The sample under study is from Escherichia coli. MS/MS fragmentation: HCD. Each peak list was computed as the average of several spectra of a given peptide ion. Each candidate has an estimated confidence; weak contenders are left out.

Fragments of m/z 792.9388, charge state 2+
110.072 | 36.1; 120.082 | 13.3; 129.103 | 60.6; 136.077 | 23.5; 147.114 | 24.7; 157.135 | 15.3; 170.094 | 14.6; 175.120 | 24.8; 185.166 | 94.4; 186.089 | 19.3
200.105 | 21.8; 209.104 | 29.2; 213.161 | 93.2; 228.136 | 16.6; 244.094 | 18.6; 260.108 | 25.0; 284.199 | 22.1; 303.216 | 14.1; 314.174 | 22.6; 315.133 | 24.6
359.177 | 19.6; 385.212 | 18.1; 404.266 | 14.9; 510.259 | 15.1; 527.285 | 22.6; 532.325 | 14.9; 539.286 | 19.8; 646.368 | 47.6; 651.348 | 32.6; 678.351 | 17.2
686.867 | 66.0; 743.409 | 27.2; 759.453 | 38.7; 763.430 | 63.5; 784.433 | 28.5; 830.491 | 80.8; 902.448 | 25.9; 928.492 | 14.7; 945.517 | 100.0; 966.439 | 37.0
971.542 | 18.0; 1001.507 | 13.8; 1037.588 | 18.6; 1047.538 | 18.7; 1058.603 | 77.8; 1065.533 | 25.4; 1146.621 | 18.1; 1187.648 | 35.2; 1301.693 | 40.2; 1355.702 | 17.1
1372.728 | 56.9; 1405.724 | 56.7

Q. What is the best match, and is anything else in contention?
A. VLANELDALNQTRK (99%)

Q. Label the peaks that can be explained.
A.
y1-H2O 129.103
y1 147.114
a2 185.166
internal AN 186.089
b2 213.161
internal LN 228.136
internal NE 244.094
b3 284.199
y2 303.216
internal ANE 315.133
y3 404.266
b5-NH3 510.259
b5 527.285
y4 532.325
y5 646.368
y11^2+ 651.348
y12-NH3^2+ 678.351
y12^2+ 686.867
y13^2+ 743.409
y6 759.453
p-NH3^2+ 784.433
y7 830.491
y8-NH3 928.492
y8 945.517
y9 1058.603
y10 1187.648
y11 1301.693
y12-NH3 1355.702
y12 1372.728

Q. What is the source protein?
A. Single-stranded-DNA-specific exonuclease RecJ (recJ, P21893), residues 317 to 330.

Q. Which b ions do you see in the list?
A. b2, b3 and b5.